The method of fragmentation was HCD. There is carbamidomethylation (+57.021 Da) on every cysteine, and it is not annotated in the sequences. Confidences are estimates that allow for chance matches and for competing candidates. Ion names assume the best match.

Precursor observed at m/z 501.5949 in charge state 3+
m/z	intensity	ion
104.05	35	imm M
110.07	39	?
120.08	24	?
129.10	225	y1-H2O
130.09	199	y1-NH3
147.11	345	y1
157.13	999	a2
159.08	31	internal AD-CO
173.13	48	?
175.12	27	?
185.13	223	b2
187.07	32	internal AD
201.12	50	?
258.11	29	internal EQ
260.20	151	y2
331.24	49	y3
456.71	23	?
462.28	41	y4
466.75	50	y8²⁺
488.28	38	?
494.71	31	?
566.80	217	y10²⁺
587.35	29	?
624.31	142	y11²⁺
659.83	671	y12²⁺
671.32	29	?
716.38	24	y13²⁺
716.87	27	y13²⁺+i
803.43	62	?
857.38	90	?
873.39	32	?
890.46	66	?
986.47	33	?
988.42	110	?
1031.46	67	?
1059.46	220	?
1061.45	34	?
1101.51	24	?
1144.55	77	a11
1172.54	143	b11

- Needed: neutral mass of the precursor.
  1501.763 Da, which is the difference m/z − 1.00728 multiplied by 3.

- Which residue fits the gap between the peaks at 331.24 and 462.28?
  Taking the difference yields 131.04, in agreement with methionine (M), residue mass 131.04.

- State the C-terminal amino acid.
  Lysine (K)

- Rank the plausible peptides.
  1) AIADAEQRGEMALK: very high

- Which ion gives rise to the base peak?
  The annotation at m/z 157.13 is a2, which stands for the first 2 residues (AI), charge 1+, minus CO.